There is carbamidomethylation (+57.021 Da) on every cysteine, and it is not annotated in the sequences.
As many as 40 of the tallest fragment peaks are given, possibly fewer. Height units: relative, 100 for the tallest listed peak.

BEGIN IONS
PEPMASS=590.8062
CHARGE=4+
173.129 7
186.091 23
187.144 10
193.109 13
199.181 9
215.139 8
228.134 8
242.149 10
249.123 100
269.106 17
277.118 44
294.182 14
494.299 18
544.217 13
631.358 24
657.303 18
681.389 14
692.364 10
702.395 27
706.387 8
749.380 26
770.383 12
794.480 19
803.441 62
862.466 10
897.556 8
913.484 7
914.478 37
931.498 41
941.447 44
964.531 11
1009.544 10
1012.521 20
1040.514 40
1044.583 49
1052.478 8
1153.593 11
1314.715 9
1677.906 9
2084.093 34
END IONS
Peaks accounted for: internal IN (228.134), internal LQ (242.149), a2 (249.123), b2 (277.118), y2 (294.182), y4 (494.299), y5 (631.358), y6 (702.395), b14-H2O 2+ (770.383), y7 (803.441), y8-H2O (913.484), y8-NH3 (914.478), y8 (931.498), y9 (1044.583), y12 (1314.715), y19 (2084.093)
Match: FESGDFHLINGVLQTAHSLFK, probable
Mods: none
Bonds covered: 9 of 20
Protein: Exportin-2 (NEMVEDRAFT_v1g185581, A7S4K7)
Order not shown by the fragments: F1-E2, S3-I9, N10-V12, S18-L19, F20-K21

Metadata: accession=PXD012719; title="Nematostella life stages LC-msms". The sample under study is from Nematostella vectensis. Cleaved with trypsin. Data acquired on Q Exactive. The software merged each recognised isotope cluster into one peak at charge 1.